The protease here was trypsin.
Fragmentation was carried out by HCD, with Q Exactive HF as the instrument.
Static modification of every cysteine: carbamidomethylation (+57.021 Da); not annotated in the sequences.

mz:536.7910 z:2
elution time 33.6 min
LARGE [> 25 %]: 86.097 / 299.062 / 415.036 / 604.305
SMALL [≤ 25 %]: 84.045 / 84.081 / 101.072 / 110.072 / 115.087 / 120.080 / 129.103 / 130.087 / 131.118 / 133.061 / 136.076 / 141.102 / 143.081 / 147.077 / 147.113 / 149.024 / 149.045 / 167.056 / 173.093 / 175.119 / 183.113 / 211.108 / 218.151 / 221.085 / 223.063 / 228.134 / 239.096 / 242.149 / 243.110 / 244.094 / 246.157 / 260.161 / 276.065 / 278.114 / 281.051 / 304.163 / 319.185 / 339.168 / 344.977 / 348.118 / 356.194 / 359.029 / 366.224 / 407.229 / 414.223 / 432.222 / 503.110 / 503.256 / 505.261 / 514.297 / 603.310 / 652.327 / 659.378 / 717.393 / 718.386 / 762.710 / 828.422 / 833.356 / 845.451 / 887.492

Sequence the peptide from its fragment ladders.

Precursor neutral mass is 1071.567 Da (m/z 536.7910, charge state 2+).

y-ion ladder, read starting at the C-terminus, from H2O plus a proton (19.018):
y1 175.119: +156.101 = R
y2 304.163: +129.044 = E
y3 432.222: +128.059 = Q
y4 503.256: +71.034 = A
y5 604.305: +101.049 = T
y6 717.393: +113.088 = L/I
y7 845.451: +128.058 = Q
Interval from the last y ion to the full peptide (MH+): 227.12 = possibly A + R, or L/I + N, or Q + V (order not shown)

b series | from N-terminus | start H+ (1.007):
b2 228.134: +227.127 = possibly A + R, or L/I + N, or Q + V (order not shown)
b3 356.194: +128.060 = Q

Combined: (227.127 Da)QLTAQER. These steps give only the mass of each gap. Any L could be I.

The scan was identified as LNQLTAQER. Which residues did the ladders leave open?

LN weighs 227.127, for the gap of 227.127.
Calculated mass 1071.567 Da; observed 1071.567 Da.

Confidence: 99%
Assignments: 84.045: E-H2O immonium, 86.097: L/I immonium, 101.072: Q immonium, 175.119: y(1), 211.108: b(2)-NH3, 228.134: b(2), 304.163: y(2), 339.168: b(3)-NH3, 356.194: b(3), 414.223: y(7)-H2O++, 432.222: y(3), 503.256: y(4), 604.305: y(5), 717.393: y(6), 828.422: y(7)-NH3, 845.451: y(7)